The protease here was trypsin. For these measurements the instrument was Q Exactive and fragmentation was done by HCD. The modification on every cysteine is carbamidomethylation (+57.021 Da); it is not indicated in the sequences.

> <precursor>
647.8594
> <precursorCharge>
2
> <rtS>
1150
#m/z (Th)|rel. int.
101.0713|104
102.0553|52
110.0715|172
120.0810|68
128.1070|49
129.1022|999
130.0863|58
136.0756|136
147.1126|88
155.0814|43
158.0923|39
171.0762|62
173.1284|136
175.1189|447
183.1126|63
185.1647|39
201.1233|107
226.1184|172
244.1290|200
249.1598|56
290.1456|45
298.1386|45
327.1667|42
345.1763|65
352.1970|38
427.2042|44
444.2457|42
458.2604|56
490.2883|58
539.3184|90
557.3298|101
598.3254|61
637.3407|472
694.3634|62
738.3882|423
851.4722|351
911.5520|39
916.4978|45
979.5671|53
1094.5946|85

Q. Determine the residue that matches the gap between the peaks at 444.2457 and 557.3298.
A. The interval measures 113.0841 and matches leucine or isoleucine (L/I), residue mass 113.0841.

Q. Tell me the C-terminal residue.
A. Arginine (R)

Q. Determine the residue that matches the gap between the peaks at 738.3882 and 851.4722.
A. It works out to 113.0840, which fits leucine or isoleucine (L/I) (residue mass 113.0841).

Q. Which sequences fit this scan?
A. VTDKLTPIHDR (secure)

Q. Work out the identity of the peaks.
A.
175.12 → y1
290.15 → y2
427.20 → y3
637.34 → y5
738.39 → y6
851.47 → y7
979.57 → y8
490.29 → y8++
1094.59 → y9
598.33 → y10++
201.12 → b2
444.25 → b4
557.33 → b5
158.09 → y1-NH3
183.11 → b2-H2O
298.14 → b3-H2O
539.32 → b5-H2O
173.13 → a2
244.13 → int DK
327.17 → int TDK-H2O
345.18 → int TDK
458.26 → int TDKL
110.07 → H immonium

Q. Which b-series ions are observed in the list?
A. b2, b4 and b5.

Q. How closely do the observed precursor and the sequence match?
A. Calculation gives m/z 647.8593, hence an error of +0.1 ppm.

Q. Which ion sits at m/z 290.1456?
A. The ion observed at m/z 290.1456 is y2. It represents the last 2 residues (DR), charge 1+.

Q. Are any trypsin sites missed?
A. Yes; the enzyme missed 1, after K4.